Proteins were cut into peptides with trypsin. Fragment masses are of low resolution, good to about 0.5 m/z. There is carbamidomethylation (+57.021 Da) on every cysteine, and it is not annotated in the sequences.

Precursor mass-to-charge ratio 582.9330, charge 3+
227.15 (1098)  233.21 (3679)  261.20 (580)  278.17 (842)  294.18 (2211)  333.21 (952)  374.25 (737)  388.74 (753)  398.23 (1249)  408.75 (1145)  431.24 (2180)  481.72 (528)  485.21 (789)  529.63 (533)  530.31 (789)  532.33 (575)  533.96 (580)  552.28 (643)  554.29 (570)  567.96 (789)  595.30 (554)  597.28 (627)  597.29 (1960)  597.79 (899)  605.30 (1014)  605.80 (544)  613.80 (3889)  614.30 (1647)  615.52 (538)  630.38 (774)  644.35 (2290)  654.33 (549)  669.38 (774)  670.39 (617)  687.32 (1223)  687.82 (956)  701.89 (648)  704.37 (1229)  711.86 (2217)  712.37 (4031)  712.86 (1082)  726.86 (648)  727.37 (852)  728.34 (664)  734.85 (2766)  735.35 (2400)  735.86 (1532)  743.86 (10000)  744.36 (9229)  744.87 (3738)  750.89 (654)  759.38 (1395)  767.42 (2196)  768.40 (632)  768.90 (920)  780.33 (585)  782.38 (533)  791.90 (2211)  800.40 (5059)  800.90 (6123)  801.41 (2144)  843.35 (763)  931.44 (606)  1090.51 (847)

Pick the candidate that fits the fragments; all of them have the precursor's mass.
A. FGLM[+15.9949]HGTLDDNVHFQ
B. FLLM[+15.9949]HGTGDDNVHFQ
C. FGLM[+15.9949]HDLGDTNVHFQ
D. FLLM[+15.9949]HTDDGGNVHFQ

FLLM[+15.9949]HGTGDDNVHFQ, listed as B.

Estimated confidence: 0.99
What each peak is:
- 233.21: a2
- 261.20: b2
- 294.18: y2
- 374.25: b3
- 408.75: b7++
- 431.24: y3
- 530.31: y4
- 552.28: b10++
- 613.80: y11++
- 630.38: a5
- 644.35: y5
- 687.32: y12++ or a6
- 727.37: b13++
- 734.85: y13-H2O++
- 743.86: y13++
- 759.38: y6
- 800.40: y14++
- 931.44: y8